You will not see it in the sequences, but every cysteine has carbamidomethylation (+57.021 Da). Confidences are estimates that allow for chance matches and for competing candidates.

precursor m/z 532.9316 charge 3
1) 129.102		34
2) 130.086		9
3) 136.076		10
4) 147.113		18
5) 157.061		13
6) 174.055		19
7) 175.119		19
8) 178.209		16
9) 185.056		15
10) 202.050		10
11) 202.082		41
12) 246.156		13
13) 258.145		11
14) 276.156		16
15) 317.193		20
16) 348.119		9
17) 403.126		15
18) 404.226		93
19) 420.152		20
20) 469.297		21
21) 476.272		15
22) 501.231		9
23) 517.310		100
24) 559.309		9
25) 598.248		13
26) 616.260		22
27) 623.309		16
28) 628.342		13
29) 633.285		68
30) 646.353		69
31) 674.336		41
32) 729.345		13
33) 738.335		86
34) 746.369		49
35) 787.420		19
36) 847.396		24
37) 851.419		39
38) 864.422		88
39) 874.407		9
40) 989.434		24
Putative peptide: KSESSNLLDM(+15.99)SIEK
Assignment confidence: 0.99
Close rivals: -
Modified residues: oxidation on M10
Order taken from the database: K1-N6, S11-I12
Fragment assignments: y1-H2O 129.10 | y1-NH3 130.09 | y1 147.11 | y2-H2O 258.15 | y2 276.16 | y4 476.27 | b5-H2O 501.23 | y5-CH4SO 559.31 | b6-NH3 616.26 | y5 623.31 | b6 633.29 | y6-CH4SO 674.34 | b7-NH3 729.35 | y6 738.34 | b7 746.37 | y7-CH4SO 787.42 | y7 851.42

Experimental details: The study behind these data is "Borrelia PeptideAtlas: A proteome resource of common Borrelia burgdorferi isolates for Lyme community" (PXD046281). Sample from Borreliella burgdorferi. Sample details: run type: fraction series; strain: B31-5A4; extract: total proteome, high pH reversed-phase fractionation; fraction: fraction 13.